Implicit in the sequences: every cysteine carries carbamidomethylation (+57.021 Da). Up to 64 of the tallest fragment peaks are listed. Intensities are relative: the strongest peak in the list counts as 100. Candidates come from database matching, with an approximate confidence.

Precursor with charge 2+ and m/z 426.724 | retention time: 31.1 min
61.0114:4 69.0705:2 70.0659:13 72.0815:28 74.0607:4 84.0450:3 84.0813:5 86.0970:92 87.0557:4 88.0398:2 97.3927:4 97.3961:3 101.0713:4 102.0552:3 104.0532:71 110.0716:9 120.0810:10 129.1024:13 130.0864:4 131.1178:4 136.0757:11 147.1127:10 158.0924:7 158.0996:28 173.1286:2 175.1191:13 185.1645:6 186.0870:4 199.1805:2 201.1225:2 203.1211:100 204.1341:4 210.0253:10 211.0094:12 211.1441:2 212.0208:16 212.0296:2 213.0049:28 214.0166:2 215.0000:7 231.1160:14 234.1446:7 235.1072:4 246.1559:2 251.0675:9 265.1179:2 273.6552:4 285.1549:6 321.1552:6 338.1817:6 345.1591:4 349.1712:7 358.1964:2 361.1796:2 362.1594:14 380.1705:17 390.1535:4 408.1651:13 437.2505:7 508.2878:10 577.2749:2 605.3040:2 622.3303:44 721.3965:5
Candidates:
1. MVNAVYR | 99%
Modified residues: none
Calculated mass: 851.4324 Da
Backbone bonds with an ion: 6 of 6
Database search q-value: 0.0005
Organism: Porites lobata
Observed mass: 851.433 Da
Order not fixed by the main ion series: none
Peak labels:
72.0815,immonium V
87.0557,immonium N
104.0532,immonium M
136.0757,immonium Y
158.0924,y1-NH3
175.1191,y1
186.0870,NA internal
203.1211,a2
231.1160,b2
285.1549,VNA internal
321.1552,y2-NH3
338.1817,y2
345.1591,b3
437.2505,y3
508.2878,y4
605.3040,y5-NH3
622.3303,y5
721.3965,y6

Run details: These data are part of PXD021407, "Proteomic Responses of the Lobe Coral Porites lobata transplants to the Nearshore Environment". Species sampled: Porites lobata. Sample conditions: material: coral fragment; extract: host S9 post-mitochondrial protein fraction, tryptic digest. The digest was prepared with trypsin. Setup: Q Exactive, HCD.